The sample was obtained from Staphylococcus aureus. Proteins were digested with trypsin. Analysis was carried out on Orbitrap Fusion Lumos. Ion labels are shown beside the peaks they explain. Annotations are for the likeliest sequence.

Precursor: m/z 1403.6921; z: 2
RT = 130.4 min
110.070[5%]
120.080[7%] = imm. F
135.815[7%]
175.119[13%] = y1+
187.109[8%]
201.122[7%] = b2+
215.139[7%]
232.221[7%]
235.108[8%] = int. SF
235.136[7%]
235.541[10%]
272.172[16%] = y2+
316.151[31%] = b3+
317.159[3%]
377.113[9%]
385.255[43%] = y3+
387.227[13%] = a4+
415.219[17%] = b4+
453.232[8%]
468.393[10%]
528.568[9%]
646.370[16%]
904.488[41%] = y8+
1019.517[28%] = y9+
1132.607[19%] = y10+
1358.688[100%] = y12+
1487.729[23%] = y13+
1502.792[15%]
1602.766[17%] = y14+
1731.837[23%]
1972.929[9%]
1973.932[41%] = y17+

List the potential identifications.
VTDVISFALEEDEPEIDFSGLDIPR - 99%

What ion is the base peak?
That's y12+ at m/z 1358.688, in other words the last 12 residues (PEIDFSGLDIPR), charge 1+.

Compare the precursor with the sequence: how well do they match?
Calculation gives m/z 1403.6871, hence an error of +3.6 ppm.

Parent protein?
Endoribonuclease YbeY (ybeY, P67136), residues 63 to 87.